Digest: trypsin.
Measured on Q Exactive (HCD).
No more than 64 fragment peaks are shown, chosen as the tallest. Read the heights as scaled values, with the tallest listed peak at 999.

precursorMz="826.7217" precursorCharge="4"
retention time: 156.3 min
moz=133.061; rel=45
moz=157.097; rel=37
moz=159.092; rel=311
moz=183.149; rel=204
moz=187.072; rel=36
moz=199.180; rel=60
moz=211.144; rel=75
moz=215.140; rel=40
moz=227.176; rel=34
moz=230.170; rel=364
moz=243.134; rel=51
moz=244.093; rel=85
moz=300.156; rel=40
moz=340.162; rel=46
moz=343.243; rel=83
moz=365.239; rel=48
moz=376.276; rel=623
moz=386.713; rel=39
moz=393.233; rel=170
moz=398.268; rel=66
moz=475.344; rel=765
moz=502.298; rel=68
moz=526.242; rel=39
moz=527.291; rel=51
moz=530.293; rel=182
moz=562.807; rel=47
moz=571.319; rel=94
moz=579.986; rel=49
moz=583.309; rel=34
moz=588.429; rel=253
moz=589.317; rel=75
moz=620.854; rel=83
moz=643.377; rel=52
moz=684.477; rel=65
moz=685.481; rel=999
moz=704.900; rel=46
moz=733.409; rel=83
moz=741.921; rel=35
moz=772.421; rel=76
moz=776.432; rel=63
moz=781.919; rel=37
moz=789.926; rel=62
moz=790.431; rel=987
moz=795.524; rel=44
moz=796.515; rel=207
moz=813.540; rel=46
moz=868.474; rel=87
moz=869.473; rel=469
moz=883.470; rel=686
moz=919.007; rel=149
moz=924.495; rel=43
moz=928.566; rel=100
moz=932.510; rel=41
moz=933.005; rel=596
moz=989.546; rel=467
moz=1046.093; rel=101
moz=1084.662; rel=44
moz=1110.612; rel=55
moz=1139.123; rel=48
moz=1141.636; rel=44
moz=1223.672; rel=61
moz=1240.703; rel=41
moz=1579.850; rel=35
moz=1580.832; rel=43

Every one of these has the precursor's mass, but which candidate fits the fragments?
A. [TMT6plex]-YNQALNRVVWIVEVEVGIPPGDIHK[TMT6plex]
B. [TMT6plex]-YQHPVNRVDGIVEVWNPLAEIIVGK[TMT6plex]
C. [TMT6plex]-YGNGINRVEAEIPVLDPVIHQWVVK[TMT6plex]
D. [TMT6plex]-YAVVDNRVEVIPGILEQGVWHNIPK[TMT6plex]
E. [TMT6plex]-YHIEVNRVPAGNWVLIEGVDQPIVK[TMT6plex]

E
A count of matched b and y ions gives 2 for A, 4 for B, 3 for C, 2 for D and 29 for E.

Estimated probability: 0.99
Marked peaks: 685.481 y4, 790.431 b12^2+, 475.344 y2, 883.470 b13^2+, 376.276 y1, 933.005 b14^2+, 989.546 b15^2+, 230.170 tag ion, 159.092 immonium W, 588.429 y3, 796.515 y5-NH3, 183.149 int. PI-CO, 530.293 b2, 393.233 b1, 1046.093 b16^2+, 928.566 y6, 571.319 b7^2+, 244.093 int. DQ, 343.243 y4^2+, 733.409 b11^2+, 620.854 b8^2+, 772.421 b4, 211.144 int. PI, 589.317 b13^3+, 502.298 a2, 1223.672 b8-NH3, 199.180 int. LI-CO, 1110.612 b17^2+, 643.377 b3, 527.291 b12^3+, 243.134 int. IE, 1139.123 b18^2+, 365.239 a1, 562.807 b7-NH3^2+, 813.540 y5, 704.900 b10^2+, 340.162 int. PAGN, 1141.636 b7, 1084.662 y8, 924.495 b14-NH3^2+, 1240.703 b8, 300.156 int. IEG, 215.140 int. IE-CO, 526.242 int. PAGNW, 386.713 b4^2+, 781.919 b12-NH3^2+, 157.097 int. GV, 187.072 int. EG, 1579.850 b12, 227.176 int. LI